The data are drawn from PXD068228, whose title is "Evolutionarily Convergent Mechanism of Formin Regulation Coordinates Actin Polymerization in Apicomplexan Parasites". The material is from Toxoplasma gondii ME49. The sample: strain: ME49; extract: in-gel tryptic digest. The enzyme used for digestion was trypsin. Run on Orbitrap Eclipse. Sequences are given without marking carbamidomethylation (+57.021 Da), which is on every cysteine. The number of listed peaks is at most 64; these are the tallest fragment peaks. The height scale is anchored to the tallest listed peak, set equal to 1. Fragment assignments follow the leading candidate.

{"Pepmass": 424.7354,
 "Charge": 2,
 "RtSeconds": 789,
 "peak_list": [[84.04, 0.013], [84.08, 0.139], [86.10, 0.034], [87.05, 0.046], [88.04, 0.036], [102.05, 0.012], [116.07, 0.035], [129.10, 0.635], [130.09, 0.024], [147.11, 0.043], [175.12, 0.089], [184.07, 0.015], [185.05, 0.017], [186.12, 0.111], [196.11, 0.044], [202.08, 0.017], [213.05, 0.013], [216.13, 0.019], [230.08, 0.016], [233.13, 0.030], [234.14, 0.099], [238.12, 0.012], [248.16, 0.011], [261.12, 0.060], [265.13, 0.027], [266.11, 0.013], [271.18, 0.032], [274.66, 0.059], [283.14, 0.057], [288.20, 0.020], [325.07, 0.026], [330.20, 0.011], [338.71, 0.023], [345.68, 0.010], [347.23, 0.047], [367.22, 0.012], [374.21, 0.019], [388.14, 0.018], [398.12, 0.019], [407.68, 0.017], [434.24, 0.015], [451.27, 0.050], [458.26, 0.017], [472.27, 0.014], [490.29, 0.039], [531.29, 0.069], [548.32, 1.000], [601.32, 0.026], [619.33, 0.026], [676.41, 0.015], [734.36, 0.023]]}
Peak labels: 84.08 = K-NH3 immonium, 86.10 = L/I immonium, 88.04 = a1, 175.12 = y1, 186.12 = internal GK, 233.13 = internal PY-CO, 261.12 = internal PY, 271.18 = y2-NH3, 274.66 = y4 2+, 283.14 = b3-H2O, 288.20 = y2, 330.20 = y5-NH3 2+, 338.71 = y5 2+, 367.22 = y6 2+, 374.21 = internal PYI, 434.24 = y3-NH3, 451.27 = y3, 531.29 = y4-NH3, 548.32 = y4, 676.41 = y5
Candidates:
1) DGKPYIR (prob. 0.90)
2) KGDYLPR (prob. 0.05)
Modifications: none | Molecular formula: C38H61N11O11 | Calculated mass: 847.4552 Da | Precursor neutral mass: 847.456 Da | Order taken from the database: none